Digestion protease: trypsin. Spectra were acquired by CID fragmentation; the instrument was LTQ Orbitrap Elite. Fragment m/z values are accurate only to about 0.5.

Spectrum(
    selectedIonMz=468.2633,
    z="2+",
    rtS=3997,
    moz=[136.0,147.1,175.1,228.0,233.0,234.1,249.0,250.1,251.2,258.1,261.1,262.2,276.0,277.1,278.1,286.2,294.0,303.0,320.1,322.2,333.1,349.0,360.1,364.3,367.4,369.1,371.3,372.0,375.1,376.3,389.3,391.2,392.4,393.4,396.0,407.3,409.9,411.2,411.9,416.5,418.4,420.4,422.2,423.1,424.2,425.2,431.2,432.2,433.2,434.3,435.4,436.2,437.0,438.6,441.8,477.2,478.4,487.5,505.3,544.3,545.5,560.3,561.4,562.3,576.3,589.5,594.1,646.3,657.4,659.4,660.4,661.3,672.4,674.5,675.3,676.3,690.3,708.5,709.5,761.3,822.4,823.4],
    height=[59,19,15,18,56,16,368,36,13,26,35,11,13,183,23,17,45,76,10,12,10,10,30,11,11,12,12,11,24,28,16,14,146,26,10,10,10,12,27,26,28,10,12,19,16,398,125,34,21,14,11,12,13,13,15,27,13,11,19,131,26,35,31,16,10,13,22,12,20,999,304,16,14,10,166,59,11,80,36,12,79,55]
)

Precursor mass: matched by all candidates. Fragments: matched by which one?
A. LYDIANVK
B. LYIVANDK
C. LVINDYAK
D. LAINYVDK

A, peptide LYDIANVK.

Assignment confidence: 99%
Ion assignments: y3 at 360.1 | y4 at 431.2 | y5 at 544.3 | y6 at 659.4 | y7 at 822.4 | y7^2+ at 411.9 | b2 at 277.1 | a2 at 249.0 | a4 at 477.2 | imm Y at 136.0 | y4 M+1 at 432.2 | y6 M+1 at 660.4